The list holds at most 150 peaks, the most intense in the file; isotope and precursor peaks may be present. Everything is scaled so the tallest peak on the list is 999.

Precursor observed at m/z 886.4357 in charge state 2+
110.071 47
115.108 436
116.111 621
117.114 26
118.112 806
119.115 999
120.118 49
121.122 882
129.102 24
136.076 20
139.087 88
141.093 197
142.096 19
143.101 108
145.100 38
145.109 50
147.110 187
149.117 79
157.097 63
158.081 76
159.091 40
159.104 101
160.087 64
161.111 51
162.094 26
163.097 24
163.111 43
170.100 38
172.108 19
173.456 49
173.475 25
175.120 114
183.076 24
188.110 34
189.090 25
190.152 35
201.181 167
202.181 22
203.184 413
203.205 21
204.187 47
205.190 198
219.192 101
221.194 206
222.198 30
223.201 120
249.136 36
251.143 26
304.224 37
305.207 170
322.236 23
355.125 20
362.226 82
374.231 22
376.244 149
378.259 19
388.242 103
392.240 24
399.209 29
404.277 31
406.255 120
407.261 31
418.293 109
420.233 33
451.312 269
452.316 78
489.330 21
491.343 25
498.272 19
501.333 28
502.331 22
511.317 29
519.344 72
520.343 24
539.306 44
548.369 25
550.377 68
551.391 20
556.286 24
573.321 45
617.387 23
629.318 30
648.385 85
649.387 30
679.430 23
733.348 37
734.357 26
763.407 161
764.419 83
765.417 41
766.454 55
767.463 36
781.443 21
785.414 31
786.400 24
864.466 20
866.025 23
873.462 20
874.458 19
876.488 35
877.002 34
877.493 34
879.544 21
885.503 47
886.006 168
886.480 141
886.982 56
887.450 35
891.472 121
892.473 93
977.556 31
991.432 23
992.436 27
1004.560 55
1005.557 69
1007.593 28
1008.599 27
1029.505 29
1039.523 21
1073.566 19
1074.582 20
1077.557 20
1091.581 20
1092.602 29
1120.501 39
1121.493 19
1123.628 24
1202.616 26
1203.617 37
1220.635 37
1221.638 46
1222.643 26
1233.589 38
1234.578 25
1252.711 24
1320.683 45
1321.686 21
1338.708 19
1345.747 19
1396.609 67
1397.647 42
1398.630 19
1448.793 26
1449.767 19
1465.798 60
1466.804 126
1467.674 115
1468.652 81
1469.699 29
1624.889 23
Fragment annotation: 175.120 y1+ +R | 573.321 y5+ | 733.348 y6+ +C[+57.0215] | 991.432 y8+ +EE | 1396.609 y11+ +YLE | 376.244 b1+ +[+304.2054]-A | 539.306 b2+ +Y | 781.443 b4+ +LE | 1039.523 b6+ +EE | 556.286 y5-NH3+ | 511.317 a2+ | 136.076 Imm-Y | 115.108 reporter | 116.111 reporter | 117.114 reporter | 118.112 reporter | 119.115 reporter | 120.118 reporter | 121.122 reporter | 734.357 y6+ 13C | 992.436 y8+ 13C
Rank 1: [+304.2054]-AYLEEEC[+57.0215]PGMLR
Certainty: very likely, 90%
Elemental formula: C69[13C]7H122N19[15N]O24S2; Backbone bonds with an ion: 6 of 11; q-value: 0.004; Measured neutral mass: 1770.857 Da
Further peaks fit a co-eluting peptide: [+304.2054]-TLEDQLSEVK[+304.2054], 2+, precursor 885.50. Ions: 519.344 b2+ | 648.385 b3+ | 679.430 y3+ | 763.407 b4+ | 879.544 y5+ | 891.472 b5+ | 1004.560 b6+ | 1091.581 b7+ | 1220.635 b8+

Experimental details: The sample material stems from Sus scrofa domesticus. Sample conditions: run type: fraction series; strain: Duroc x Landrace x Large White crossbred; material: longissimus dorsi skeletal muscle; multiplexed diets: control (1.31% lysine), lysine deficiency (0.83% lysine), lysine rescue, pooled reference; fraction: 8. Proteolytic enzyme: trypsin. Instrument and fragmentation method: Orbitrap Fusion, HCD.